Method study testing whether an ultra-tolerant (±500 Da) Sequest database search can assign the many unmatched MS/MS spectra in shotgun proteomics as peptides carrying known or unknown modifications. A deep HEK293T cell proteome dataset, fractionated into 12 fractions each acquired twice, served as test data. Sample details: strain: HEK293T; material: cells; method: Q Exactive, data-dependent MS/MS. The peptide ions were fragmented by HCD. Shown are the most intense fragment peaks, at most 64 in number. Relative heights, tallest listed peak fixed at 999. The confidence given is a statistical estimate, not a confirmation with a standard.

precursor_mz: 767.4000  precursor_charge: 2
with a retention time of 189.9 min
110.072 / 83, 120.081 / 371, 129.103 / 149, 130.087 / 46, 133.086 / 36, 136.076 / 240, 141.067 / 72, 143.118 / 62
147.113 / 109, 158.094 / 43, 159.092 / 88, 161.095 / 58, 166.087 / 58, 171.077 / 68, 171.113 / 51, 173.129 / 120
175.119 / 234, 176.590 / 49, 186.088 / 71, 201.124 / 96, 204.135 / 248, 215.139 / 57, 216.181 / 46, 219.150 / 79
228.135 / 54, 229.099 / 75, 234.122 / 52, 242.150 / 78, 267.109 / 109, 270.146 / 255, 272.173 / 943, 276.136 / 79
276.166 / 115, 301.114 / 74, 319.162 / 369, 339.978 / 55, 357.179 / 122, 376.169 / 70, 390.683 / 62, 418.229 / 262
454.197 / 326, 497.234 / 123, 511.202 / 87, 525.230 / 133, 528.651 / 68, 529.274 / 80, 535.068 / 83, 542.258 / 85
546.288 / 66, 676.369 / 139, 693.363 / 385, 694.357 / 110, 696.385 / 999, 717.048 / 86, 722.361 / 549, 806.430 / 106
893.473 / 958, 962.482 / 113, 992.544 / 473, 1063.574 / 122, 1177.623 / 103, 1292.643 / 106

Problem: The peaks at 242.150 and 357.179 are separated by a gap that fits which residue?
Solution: The distance between the peaks is 115.029, which fits the residue mass of aspartate (D), 115.027.

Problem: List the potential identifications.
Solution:
  AGLDNAVSLFQVDGK: confident, 99%

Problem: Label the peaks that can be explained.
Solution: 120.08 = Imm-F; 129.10 = y1-18; 130.09 = y1-17; 143.12 = internal-GL-28; 147.11 = y1; 158.09 = internal-NA-28; 171.11 = internal-GL; 173.13 = internal-SL-28; 186.09 = internal-NA; 201.12 = internal-SL; 204.14 = y2; 228.14 = internal-QV; 242.15 = b3; 276.14 = internal-FQ; 301.11 = internal-DNA; 319.16 = y3; 357.18 = b4; 418.23 = y4; 454.20 = b5-17; 525.23 = b6-17; 542.26 = b6; 546.29 = y5; 693.36 = y6; 893.47 = y8; 992.54 = y9; 1063.57 = y10; 1177.62 = y11; 1292.64 = y12